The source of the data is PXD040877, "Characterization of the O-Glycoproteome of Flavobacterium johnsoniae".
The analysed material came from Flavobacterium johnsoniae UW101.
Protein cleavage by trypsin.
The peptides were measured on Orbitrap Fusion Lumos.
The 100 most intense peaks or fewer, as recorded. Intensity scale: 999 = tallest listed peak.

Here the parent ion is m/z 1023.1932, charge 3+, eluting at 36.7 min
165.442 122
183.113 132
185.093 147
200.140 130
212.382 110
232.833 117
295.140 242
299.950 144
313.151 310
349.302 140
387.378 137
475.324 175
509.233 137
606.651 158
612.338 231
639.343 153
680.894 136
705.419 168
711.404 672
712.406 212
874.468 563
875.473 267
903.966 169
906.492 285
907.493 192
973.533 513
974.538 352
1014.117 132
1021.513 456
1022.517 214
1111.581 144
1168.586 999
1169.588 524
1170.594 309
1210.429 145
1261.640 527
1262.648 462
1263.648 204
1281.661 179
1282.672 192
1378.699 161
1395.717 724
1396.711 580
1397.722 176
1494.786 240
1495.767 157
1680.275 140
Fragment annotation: 1168.586 y10+, 1395.717 y12+, 711.404 b6+, 1396.711 y12+ 13C, 874.468 b7+, 1261.640 b11+, 1169.588 y10+ 13C, 973.533 b8+, 1262.648 b11+ 13C, 1021.513 y9+, 974.538 b8+ 13C, 313.151 int(PSQ), 1170.594 y10+ 13C2, 906.492 y8+, 875.473 b7+ 13C, 295.140 int(PSQ-H2O), 1494.786 y13+, 612.338 b5+, 1022.517 y9+ 13C, 712.406 b6+ 13C, 1263.648 b11+ 13C2, 907.493 y8+ 13C, 1282.672 y11+ 13C, 1281.661 y11+, 1397.722 y12+ 13C2, 475.324 y4+, 903.966 y16++, 705.419 y6+, 1378.699 y12-NH3+, 639.343 int(PSQVNI), 185.093 int(PS)
Rank 1: (+26)-KTDQLVYVSSNPSQVNIFDSNTESLKK
Chance of being right: 85%
Alternatives: anything else, probability 15%
Precursor error: +2.2 ppm
Cleavages seen: 13 of 26
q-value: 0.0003
Organism: Flavobacterium johnsoniae